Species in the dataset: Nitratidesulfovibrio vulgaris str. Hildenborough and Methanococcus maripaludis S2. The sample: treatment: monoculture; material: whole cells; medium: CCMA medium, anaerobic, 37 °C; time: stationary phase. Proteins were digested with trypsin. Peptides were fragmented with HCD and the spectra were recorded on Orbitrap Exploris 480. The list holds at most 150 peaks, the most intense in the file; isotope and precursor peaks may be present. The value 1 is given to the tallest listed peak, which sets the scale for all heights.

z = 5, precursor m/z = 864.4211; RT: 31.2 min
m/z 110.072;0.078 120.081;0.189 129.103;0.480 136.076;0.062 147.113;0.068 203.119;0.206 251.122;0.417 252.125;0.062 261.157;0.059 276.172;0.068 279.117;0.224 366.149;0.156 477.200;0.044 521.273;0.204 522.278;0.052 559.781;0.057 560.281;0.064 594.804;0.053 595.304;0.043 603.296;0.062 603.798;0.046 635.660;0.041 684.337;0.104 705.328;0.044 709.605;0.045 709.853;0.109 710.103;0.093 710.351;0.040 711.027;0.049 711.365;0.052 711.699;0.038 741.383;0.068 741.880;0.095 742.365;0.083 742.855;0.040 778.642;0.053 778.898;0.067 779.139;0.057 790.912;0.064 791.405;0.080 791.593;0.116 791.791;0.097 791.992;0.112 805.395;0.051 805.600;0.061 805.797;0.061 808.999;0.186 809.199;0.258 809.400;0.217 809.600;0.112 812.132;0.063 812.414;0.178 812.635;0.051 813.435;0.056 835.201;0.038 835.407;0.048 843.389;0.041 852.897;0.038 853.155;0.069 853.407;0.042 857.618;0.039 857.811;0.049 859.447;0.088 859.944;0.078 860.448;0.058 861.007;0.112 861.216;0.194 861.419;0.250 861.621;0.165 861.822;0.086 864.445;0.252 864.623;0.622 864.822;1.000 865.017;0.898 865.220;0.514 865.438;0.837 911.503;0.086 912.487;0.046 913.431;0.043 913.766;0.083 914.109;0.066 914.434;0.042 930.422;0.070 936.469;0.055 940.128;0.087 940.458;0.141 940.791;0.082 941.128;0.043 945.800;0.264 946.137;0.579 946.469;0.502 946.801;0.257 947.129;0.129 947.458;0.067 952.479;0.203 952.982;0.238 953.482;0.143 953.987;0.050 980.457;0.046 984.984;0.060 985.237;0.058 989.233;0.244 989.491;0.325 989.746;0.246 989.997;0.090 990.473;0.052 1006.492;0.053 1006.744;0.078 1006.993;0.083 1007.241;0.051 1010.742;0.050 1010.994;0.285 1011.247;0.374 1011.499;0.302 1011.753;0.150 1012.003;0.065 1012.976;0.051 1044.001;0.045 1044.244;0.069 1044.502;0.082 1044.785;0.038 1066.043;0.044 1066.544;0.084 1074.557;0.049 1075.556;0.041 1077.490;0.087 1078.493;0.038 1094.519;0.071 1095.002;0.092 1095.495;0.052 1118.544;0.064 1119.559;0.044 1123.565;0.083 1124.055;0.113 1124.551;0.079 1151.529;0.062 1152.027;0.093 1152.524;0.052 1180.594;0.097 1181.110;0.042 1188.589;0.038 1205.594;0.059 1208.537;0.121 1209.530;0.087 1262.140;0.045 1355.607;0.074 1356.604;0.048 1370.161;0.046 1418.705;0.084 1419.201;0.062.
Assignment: FMSPDGKQTTDFKPSEYLDNIGEHVVGHNYVKYPYNK
Probability: 99%
Modifications: none; Chemical formula: C196H285N49O60S; Theoretical neutral mass: 4317.0477 Da; Mass error: +5.0 ppm; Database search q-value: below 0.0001; Precursor neutral mass: 4317.069 Da
Annotated peaks: 110.072 (immonium H); 120.081 (immonium F); 129.103 (y1-H2O); 136.076 (immonium Y); 147.113 (y1); 251.122 (a2); 252.125 (a2 iso1); 261.157 (y2); 279.117 (b2); 366.149 (b3); 477.200 (int PSEY); 521.273 (y4); 522.278 (y4 iso1); 594.804 (y9^2+); 595.304 (y9^2+ iso1); 684.337 (y5); 711.027 (y18^3+); 711.365 (y18^3+ iso1); 711.699 (y18^3+ iso2); 741.383 (y12^2+); 741.880 (y12^2+ iso1); 790.912 (y13^2+); 859.447 (y14^2+); 859.944 (y14^2+ iso1); 860.448 (y14^2+ iso2); 861.007 (p-NH3^5+); 911.503 (y7); 913.431 (b24^3+); 913.766 (b24^3+ iso1); 945.800 (y24^3+); 946.137 (y24^3+ iso1); 946.469 (y24^3+ iso2); 946.801 (y24^3+ iso3); 952.479 (y16^2+); 952.982 (y16^2+ iso1); 953.482 (y16^2+ iso2); 953.987 (y16^2+ iso3); 980.457 (b17^2+); 1066.043 (y18^2+); 1066.544 (y18^2+ iso1); 1074.557 (y8); 1075.556 (y8 iso1); 1123.565 (y19^2+); 1151.529 (b20^2+); 1152.027 (b20^2+ iso1); 1152.524 (b20^2+ iso2); 1208.537 (b11); 1209.530 (b11 iso1); 1355.607 (b12); 1356.604 (b12 iso1)